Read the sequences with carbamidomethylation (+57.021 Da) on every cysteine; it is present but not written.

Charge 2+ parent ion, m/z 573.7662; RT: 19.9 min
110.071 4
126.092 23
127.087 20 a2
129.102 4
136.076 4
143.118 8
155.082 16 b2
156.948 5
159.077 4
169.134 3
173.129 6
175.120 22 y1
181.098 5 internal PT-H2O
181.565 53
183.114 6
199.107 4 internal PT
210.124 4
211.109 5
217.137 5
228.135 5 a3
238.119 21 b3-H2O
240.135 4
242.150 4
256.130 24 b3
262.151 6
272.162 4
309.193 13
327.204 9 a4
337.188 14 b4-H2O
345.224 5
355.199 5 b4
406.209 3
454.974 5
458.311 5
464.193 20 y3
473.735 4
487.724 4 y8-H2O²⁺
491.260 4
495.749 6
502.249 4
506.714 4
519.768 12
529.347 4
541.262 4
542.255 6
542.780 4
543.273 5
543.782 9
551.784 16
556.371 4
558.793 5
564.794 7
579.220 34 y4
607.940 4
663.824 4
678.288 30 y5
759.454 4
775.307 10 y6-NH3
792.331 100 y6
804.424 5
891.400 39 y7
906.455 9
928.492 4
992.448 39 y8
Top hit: GPTVNVDCER (confidence 99%)
PTMs: only the fixed ones
Theoretical neutral mass: 1145.5135 Da
Intensity explained: 57%
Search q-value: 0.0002
Protein: Guanine nucleotide exchange factor LTE1 (LTE1, P07866)
Position in protein: 475-484
Order taken from the database: G1-P2, C8-E9

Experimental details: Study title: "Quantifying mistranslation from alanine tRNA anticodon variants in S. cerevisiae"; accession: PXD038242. Species: Saccharomyces cerevisiae. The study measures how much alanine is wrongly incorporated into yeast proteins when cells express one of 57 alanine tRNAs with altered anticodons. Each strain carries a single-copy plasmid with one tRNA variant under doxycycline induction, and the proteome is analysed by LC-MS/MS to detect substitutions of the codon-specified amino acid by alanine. Recorded for this sample: material: cells; medium: medium lacking leucine and uracil. The enzyme used for digestion was trypsin. Run on Orbitrap Eclipse, fragmented with HCD.